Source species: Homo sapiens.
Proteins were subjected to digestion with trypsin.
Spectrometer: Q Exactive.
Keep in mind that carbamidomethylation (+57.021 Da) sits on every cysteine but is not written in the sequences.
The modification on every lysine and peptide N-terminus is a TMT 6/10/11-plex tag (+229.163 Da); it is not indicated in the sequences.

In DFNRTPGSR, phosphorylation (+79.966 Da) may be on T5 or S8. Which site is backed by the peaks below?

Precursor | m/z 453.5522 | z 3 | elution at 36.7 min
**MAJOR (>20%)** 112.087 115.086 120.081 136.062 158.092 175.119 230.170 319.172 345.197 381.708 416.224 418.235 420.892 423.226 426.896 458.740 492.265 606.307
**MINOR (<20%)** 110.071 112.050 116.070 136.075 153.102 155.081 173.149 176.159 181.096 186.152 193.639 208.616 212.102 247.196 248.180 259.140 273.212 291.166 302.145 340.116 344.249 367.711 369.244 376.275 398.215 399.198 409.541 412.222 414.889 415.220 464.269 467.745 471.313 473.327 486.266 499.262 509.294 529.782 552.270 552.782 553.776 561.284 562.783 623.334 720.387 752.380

The modification resides on T5; written in full, DFNRT(ph)PGSR. Localization to T5 is in line with y4^2 at 208.616, y3 at 319.172 and y4 at 416.224; localization to S8 is not.

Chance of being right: 99%
Fragment annotation: 230.170 [cleaved tag], 416.224 [y4], 420.892 [prec-H3PO4^3], 345.197 [b1], 175.119 [y1], 120.081 [imm F], 112.087 [imm R-NH3], 423.226 [b5-H3PO4^2], 458.740 [y8-H3PO4^2], 381.708 [b4^2], 158.092 [y1-NH3], 606.307 [b3], 319.172 [y3], 492.265 [b2], 464.269 [a2], 399.198 [y4-NH3], 499.262 [y5-H3PO4], 155.081 [int PG], 398.215 [y4-H2O], 302.145 [y3-NH3], 208.616 [y4^2]